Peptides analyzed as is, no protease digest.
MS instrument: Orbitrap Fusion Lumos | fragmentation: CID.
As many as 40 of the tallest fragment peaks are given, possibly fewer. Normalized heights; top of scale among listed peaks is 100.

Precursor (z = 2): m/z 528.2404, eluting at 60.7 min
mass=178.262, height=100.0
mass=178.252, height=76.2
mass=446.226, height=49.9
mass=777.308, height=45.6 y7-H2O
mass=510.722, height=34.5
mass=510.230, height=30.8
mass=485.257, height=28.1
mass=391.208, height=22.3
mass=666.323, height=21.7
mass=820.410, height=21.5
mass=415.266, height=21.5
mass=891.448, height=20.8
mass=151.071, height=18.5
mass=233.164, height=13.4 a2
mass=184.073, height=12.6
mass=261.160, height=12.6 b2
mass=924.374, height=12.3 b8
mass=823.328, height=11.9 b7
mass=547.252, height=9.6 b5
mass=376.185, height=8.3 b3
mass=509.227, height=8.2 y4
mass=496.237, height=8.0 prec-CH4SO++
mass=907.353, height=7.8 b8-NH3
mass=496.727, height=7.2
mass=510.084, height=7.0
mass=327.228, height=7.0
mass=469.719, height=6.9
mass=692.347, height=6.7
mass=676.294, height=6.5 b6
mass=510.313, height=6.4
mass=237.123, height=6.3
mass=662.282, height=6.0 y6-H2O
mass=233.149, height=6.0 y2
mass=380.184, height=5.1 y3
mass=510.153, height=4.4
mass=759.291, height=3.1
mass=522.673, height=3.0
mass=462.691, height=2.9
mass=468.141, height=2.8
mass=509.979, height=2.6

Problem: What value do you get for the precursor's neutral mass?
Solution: The value is 1054.466 Da, the product of (m/z − 1.00728) and 2.

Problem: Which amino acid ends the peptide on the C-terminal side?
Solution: It is leucine or isoleucine (L/I).

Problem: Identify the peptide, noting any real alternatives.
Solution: FLDGNEM[Oxidation]TL
Certainty: 0.99
Other contenders: nothing close
Probably mixed in: RSFPGFQAF/2 at m/z 528.77, with y2 237.123, b3 391.208, y6 666.323, b6 692.347, b7 820.410, b8 891.448